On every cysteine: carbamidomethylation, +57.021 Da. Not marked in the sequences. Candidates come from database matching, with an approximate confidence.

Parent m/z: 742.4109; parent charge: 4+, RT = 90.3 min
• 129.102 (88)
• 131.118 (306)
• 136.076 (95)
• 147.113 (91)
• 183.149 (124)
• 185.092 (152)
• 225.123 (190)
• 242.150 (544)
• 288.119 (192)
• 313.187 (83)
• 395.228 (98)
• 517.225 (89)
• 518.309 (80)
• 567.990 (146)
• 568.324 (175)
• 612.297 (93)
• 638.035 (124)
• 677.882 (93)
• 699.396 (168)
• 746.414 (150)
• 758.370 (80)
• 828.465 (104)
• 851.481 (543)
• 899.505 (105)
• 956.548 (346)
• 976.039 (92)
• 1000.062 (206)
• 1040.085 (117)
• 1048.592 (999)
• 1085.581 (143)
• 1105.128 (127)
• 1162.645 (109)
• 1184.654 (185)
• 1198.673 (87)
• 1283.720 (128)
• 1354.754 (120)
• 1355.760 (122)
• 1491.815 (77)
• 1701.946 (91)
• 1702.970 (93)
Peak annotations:
- 147.113: y1 +K
- 828.465: y7
- 899.505: y8 +A
- 1085.581: y9 +W
- 1184.654: y10 +V
- 1283.720: y11 +V
- 1354.754: y12 +A
- 677.882: y12^2
- 1491.815: y13 +H
- 746.414: y13^2
- 1701.946: y15 +PL
- 851.481: y15^2
- 567.990: y15^3
- 956.548: y17^2 +PL
- 638.035: y17^3
- 1000.062: y18^2 +S
- 1048.592: y19^2 +P
- 699.396: y19^3
- 1105.128: y20^2 +L
- 1162.645: y21^2 +D
- 242.150: b2 +LQ
- 313.187: b3 +A
- 758.370: b8
- 129.102: y1-H2O
- 1040.085: y19-NH3^2
- 225.123: b2-NH3
- 185.092: int(PS)
- 288.119: int(TAD)
- 395.228: int(LPSP)
- 518.309: int(PLHAV)
- 568.324: y15^3 isotope
- 1355.760: y12 isotope
Sequences that fit:
* LQAGTTADLPSPLPLHAVVWAPRADNKK	99%
Modifications: none | Chemical formula: C134H216N38O38 | Theoretical neutral mass: 2965.6138 Da | Precursor mass error: +0.2 ppm | Intensity explained: 86% | Cleavages seen: 16 of 27 | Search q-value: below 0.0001 | Protein: Protein purity of essence (LOC113494523, A0A7E5VK81) | Taxon: Trichoplusia ni | Residues the ladder does not order: L1-Q2, G4-A7, P12-L13, P14-L15, P22-K27

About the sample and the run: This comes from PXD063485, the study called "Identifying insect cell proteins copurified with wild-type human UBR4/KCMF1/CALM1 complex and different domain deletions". Origin (species): Trichoplusia ni. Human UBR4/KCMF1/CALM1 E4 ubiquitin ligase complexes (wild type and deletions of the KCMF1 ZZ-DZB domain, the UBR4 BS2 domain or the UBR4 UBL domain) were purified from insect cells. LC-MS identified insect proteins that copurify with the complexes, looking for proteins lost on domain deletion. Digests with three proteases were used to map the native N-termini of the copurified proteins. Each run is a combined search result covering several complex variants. Recorded for this sample: strain: High Five cells; material: purified recombinant human UBR4/KCMF1/CALM1 complex with copurified insect proteins; extract: HisTrap affinity and size-exclusion purification. Protease used: trypsin. Fragmentation: HCD; instrument: Orbitrap Exploris 480.